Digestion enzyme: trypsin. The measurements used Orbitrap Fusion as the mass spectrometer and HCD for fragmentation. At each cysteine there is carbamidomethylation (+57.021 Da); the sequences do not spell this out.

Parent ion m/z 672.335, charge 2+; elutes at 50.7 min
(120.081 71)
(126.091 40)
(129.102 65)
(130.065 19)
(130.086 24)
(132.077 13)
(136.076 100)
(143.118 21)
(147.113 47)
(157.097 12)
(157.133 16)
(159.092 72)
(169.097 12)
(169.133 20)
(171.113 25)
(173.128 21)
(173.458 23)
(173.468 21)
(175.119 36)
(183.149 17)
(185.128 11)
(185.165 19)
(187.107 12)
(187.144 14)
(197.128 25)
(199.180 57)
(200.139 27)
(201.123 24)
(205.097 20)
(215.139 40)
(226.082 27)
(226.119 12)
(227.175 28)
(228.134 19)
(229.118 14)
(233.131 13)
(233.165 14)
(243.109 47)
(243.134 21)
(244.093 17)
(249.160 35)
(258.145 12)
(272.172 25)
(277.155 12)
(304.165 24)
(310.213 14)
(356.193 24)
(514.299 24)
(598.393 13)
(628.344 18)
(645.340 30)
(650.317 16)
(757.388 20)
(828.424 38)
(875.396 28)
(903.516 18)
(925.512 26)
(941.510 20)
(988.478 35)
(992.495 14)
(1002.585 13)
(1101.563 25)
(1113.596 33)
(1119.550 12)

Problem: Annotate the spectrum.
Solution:
175.119  y1 +R
304.165  y2 +E
514.299  y4 +PL
645.340  y5 +M
875.396  y7 +DD
988.478  y8 +L
1101.563  y9 +L
243.109  b2 +NQ
356.193  b3 +L
226.082  b2-NH3

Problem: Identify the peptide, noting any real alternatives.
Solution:
1. NQLLDDMPLER (firm, 98%)

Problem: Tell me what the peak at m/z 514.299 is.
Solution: The ion observed at m/z 514.299 is y4. It represents the last 4 residues (PLER), charge 1+.

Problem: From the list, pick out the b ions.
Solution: b2 and b3.

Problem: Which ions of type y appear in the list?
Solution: y1, y2, y4, y5, y7, y8 and y9.

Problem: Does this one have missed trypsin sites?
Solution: No, none.